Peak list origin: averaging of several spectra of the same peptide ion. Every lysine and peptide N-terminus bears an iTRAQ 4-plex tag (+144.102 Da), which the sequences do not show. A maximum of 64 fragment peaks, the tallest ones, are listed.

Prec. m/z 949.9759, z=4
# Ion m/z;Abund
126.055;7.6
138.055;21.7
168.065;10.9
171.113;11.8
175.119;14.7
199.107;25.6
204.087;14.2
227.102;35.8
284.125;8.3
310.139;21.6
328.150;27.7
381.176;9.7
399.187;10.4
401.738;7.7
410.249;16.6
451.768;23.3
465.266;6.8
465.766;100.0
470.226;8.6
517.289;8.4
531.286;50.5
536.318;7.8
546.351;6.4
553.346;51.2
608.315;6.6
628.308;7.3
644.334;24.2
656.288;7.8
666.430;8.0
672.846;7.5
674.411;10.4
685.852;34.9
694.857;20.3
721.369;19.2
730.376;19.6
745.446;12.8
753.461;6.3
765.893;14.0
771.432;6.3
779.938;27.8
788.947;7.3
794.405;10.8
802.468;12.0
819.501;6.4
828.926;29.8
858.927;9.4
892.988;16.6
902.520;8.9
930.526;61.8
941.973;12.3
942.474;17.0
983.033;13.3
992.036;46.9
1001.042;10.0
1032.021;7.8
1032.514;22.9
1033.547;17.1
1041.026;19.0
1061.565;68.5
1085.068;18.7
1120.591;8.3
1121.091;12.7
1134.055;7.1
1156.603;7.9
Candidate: KEQAGQMPETAAGEPTPEPPRTSS[Phospho]PTSLPPLAR [toss-up]; alternatively KEQAGQMPETAAGEPTPEPPRTSSPT[Phospho]SLPPLAR [long shot]; alternatively KEQAGQMPETAAGEPTPEPPRTS[Phospho]SPTSLPPLAR [long shot]; alternatively KEQAGQMPETAAGEPTPEPPRT[Phospho]SSPTSLPPLAR [long shot]
Localization is not certain.
Protein's organism: Mus musculus
Peak identities (best match): int PT-CO (171.113) | y1 (175.119) | int PT (199.107) | int PE (227.102) | int GEP (284.125) | int PET-H2O (310.139) | int PET (328.150) | int PETA (399.187) | b5++ (401.738) | b6++ (465.766) | int PETAA (470.226) | b7++ (531.286) | y5-NH3 (536.318) | b2 (546.351) | y5 (553.346) | b9++ (644.334) | y6 (666.430) | b3 (674.411) | b10-H2O++ (685.852) | b10++ (694.857) | b11-H2O++ (721.369) | b11++ (730.376) | b4 (745.446) | y7 (753.461) | b12++ (765.893) | y15-H3PO4++ (779.938) | b13++ (794.405) | b5 (802.468) | y15++ (828.926) | b14++ (858.927) | y17-H3PO4++ (892.988) | a6 (902.520) | b6 (930.526) | y17++ (941.973) | y17++ iso1 (942.474) | y19-H3PO4++ (992.036) | y19-H2O++ (1032.021) | y19-NH3++ (1032.514) | y19++ (1041.026) | b7 (1061.565) | y21-H3PO4++ (1085.068) | y22-H3PO4++ (1120.591) | y22-H3PO4++ iso1 (1121.091) | y21++ (1134.055)

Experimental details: In terms of species, the sample is from Mus musculus. The fragments were produced by HCD.